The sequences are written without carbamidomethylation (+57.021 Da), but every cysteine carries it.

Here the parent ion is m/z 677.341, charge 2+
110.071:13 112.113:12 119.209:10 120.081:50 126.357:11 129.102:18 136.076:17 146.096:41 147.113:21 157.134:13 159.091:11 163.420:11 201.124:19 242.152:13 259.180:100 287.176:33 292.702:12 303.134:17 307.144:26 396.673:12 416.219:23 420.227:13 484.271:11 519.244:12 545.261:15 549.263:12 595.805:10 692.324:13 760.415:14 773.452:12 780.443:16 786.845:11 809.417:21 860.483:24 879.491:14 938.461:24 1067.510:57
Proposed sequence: [Delta:H(2)C(2)]-LFEEFLELCK (confidence 90%)
Modified residues: an acetaldehyde adduct on the N-terminus; Precursor neutral mass: 1352.667 Da
Peak assignments: 112.113 (a1), 120.081 (immonium F), 129.102 (y1-18), 147.113 (y1), 259.180 (a2), 287.176 (b2), 307.144 (y2), 416.219 (b3), 420.227 (y3), 519.244 (int EEFL), 545.261 (b4), 549.263 (y4), 692.324 (b5), 809.417 (y6), 938.461 (y7), 1067.510 (y8)

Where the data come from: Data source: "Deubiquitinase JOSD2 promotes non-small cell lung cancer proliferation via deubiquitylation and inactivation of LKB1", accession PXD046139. Material from Homo sapiens was analysed. The study asks how the deubiquitinase JOSD2 promotes non-small cell lung cancer growth, and it identifies LKB1 as a substrate whose kinase activity JOSD2 suppresses. Sample conditions: material: cell lysate affinity pull-down. The proteins underwent trypsin digestion. Instrument: Q Exactive Plus, HCD.